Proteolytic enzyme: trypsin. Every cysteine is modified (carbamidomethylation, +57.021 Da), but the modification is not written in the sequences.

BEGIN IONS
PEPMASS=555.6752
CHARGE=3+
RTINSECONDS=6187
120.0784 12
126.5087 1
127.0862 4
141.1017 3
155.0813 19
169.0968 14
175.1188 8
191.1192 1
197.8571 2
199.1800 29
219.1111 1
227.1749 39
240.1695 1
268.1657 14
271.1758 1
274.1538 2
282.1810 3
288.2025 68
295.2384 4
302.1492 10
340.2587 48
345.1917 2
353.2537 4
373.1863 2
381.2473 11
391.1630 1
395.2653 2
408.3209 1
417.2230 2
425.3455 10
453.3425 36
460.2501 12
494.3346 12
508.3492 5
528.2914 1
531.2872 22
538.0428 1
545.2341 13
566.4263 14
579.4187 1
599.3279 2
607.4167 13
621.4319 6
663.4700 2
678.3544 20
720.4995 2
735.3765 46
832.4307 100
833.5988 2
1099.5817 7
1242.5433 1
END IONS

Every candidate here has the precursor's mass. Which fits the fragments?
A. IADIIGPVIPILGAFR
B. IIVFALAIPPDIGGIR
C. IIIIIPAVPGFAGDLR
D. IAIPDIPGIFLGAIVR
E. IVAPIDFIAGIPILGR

The answer is C.

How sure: near certain, 99%
Fragment matches: 120.0784 immonium F, 127.0862 internal PG-28, 141.1017 internal PA-28, 155.0813 internal PG, 169.0968 internal PA, 175.1188 y1, 191.1192 internal FA-28, 199.1800 a2, 219.1111 internal FA, 227.1749 b2, 268.1657 internal PAV, 271.1758 y2-17, 282.1810 internal IPA, 288.2025 y2, 302.1492 internal PGF, 340.2587 b3, 373.1863 internal PGFA, 381.2473 internal IPAV, 391.1630 internal FAGD, 395.2653 internal IIPA, 425.3455 a4, 453.3425 b4, 460.2501 y4, 531.2872 y5, 545.2341 internal PGFAGD, 566.4263 b5, 678.3544 y6, 735.3765 y7, 832.4307 y8, 1099.5817 y11